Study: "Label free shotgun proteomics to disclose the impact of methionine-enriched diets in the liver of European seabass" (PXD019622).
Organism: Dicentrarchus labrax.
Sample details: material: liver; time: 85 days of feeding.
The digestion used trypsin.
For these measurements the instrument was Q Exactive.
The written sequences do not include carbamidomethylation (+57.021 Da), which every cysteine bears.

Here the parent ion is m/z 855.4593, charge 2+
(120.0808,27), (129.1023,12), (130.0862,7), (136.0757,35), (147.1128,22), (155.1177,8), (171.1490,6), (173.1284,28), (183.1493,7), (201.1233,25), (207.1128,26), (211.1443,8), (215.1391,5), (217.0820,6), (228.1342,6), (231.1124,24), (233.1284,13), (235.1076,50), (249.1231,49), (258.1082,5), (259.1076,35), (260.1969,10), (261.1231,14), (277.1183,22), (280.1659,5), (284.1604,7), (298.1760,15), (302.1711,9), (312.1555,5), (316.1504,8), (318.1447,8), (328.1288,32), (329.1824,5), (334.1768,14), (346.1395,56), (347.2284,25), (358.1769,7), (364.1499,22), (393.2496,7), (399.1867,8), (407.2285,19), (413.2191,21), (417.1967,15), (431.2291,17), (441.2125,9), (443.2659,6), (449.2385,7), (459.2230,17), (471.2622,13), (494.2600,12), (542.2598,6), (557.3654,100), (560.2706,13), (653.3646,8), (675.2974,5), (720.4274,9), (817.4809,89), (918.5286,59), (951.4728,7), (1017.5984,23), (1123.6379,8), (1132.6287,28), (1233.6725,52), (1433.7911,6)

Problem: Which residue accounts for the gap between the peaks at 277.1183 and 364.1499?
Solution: For a gap of 87.0316, the match is serine (S), with residue mass 87.0320.

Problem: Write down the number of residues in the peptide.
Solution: 15 residues long.

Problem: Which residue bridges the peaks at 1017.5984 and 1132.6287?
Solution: Gap 115.0303: aspartate (D), residue mass 115.0269.

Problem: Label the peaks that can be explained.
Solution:
147.11  y1
260.20  y2
347.23  y3
557.37  y5
720.43  y6
817.48  y7
918.53  y8
1017.60  y9
1132.63  y10
1233.67  y11
1433.79  y13
277.12  b2
364.15  b3
129.10  y1-H2O
130.09  y1-NH3
259.11  b2-H2O
346.14  b3-H2O
459.22  b4-H2O
560.27  b5-H2O
675.30  b6-H2O
249.12  a2
173.13  internal SI-CO
183.15  internal PI-CO
201.12  internal SI
207.11  internal FS-CO
211.14  internal PI
215.14  internal IT
217.08  internal TD
233.13  internal PY-CO
235.11  internal FS
261.12  internal PY
280.17  internal VTP-H2O
284.16  internal SIT-H2O
298.18  internal VTP
302.17  internal SIT
316.15  internal TDV
358.18  internal PYP
417.20  internal SITD
449.24  internal FSIT
471.26  internal PYPI
120.08  Imm-F
136.08  Imm-Y

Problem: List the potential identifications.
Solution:
#1 EFSITDVTPYPISLK (0.90)